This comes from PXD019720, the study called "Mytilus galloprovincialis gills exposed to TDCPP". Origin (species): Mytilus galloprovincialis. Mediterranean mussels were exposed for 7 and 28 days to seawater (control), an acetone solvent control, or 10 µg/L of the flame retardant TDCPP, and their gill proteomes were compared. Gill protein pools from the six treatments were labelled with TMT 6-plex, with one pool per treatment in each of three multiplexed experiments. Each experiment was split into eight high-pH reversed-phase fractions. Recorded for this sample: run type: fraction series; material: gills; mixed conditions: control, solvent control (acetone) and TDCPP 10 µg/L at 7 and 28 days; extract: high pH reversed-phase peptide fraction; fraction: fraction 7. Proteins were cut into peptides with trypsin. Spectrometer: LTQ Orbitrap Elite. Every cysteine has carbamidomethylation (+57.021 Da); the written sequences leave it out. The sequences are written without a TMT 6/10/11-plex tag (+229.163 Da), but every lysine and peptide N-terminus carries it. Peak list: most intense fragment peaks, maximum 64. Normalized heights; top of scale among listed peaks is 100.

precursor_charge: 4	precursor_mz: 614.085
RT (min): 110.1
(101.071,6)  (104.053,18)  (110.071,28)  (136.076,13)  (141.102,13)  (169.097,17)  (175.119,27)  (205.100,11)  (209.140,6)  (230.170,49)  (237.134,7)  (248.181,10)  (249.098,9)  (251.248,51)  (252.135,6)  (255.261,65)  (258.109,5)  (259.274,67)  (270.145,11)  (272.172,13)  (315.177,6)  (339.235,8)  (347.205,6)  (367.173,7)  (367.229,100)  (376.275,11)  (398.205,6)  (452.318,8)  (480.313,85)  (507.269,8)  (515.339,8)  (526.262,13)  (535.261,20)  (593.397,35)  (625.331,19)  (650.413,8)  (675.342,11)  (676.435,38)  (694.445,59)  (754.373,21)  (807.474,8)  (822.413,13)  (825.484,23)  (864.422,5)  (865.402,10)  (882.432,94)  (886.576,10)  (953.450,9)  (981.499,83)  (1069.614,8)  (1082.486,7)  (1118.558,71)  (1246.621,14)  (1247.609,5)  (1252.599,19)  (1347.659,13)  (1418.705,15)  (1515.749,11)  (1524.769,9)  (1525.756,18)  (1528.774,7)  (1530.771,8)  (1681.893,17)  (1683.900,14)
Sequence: HIITMLPATQHVQEVYTSR - 0.99
Modifications: only the fixed ones; Monoisotopic mass: 2452.3100 Da; Explained intensity: 69%; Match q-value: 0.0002; From protein: 3-hydroxyisobutyrate dehydrogenase (MGAL_10B085375, A0A8B6EHW7); Residues: 101-119; Organism: Mytilus galloprovincialis; Residues whose order the peaks leave open: Y16-S18
Peak identities:
101.071 → Q immonium
104.053 → M immonium
110.071 → H immonium
136.076 → Y immonium
141.102 → int(PA-CO)
169.097 → int(PA)
175.119 → y1
209.140 → int(HV-CO)
230.170 → cleaved tag
237.134 → int(HV)
252.135 → int(PAT-H2O)
258.109 → int(QE)
270.145 → int(PAT)
339.235 → a1
367.173 → int(TQH)
367.229 → b1
398.205 → int(PATQ)
452.318 → a2
480.313 → b2
526.262 → y4
535.261 → int(PATQH)
593.397 → b3
625.331 → y5
676.435 → b4-H2O
694.445 → b4
754.373 → y6
807.474 → b5-H2O
825.484 → b5
864.422 → y7-H2O
865.402 → y7-NH3
882.432 → y7
981.499 → y8
1118.558 → y9
1246.621 → y10
1347.659 → y11
1418.705 → y12
1515.749 → y13